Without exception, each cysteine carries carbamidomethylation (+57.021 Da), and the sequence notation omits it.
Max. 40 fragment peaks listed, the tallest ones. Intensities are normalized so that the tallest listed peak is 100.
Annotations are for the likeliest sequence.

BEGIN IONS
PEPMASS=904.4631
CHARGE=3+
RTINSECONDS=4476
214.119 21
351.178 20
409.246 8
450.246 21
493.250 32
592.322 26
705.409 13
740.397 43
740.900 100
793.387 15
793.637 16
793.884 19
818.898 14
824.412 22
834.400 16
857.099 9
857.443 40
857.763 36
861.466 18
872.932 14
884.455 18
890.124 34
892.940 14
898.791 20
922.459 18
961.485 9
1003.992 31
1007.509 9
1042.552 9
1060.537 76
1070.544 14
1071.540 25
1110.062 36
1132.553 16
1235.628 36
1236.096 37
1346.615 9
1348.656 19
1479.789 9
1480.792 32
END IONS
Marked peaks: y15^2+ at 872.93, y16^2+ at 922.46, y17^2+ at 1003.99, y18^2+ at 1060.54, y19^2+ at 1110.06, y22^2+ at 1235.63, b5 at 493.25, b6 at 592.32, b7 at 705.41, precursor-17^3+ at 898.79, internal VGG at 214.12, internal VGGH at 351.18
Candidate: (carb)-VVGGHVLYVCAACERSYVTLSSLK
Estimated confidence: fairly high, 90%
Not ruled out: none in contention
Mods: carbamylation on the N-terminus; Formula: C118H191N33O36S2; Monoisotopic mass: 2710.3571 Da; Explained intensity: 35%; From protein: Zinc finger and BTB domain-containing protein 4 (ZBTB4, Q9P1Z0); Stretches of unproven order: V1-V2, G3-H5, C10-K24

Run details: Source organism: Homo sapiens. Recorded for this sample: strain: U2OS; treatment: hydroxyurea; time: 24 h; extract: His10-SUMO-2 conjugate purification (denaturing). Proteolysis was carried out with trypsin. Note that fragmentation was by HCD.